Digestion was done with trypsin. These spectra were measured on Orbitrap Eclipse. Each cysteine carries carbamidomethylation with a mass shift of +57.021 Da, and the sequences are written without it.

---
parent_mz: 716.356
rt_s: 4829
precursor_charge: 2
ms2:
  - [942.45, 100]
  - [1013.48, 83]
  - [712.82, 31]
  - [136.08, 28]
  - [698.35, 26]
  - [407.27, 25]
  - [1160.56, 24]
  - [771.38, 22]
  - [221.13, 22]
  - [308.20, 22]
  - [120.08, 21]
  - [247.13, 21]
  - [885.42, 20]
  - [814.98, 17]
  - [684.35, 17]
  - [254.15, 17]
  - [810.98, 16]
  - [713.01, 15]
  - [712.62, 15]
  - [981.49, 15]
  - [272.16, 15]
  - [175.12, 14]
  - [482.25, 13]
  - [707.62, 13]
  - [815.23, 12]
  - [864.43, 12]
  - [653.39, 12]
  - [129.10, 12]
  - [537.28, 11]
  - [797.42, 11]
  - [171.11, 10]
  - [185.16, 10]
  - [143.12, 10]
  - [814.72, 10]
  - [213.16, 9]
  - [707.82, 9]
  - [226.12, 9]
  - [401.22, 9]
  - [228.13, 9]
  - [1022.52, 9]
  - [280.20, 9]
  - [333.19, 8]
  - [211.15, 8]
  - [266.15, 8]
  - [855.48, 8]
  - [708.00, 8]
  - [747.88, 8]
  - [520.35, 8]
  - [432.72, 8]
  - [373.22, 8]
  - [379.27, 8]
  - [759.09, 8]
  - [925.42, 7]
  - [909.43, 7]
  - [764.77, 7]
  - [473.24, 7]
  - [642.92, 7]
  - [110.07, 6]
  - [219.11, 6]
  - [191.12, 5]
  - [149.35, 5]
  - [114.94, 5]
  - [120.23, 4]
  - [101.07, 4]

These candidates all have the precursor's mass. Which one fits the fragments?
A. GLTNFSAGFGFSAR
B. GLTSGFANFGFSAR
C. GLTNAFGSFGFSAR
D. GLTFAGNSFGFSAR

Choose D, GLTFAGNSFGFSAR. How many b and y ions match? 7 for A, 7 for B, 8 for C and 11 for D.

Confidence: 99%
Fragment ions:
120.08,imm(F)
143.12,a2
171.11,b2
175.12,y1
191.12,int. FA-CO
219.11,int. FA
254.15,b3-H2O
272.16,b3
333.19,y3
401.22,b4-H2O
537.28,y5
684.35,y6
771.38,y7
885.42,y8
925.42,y9-NH3
942.45,y9
1013.48,y10
1160.56,y11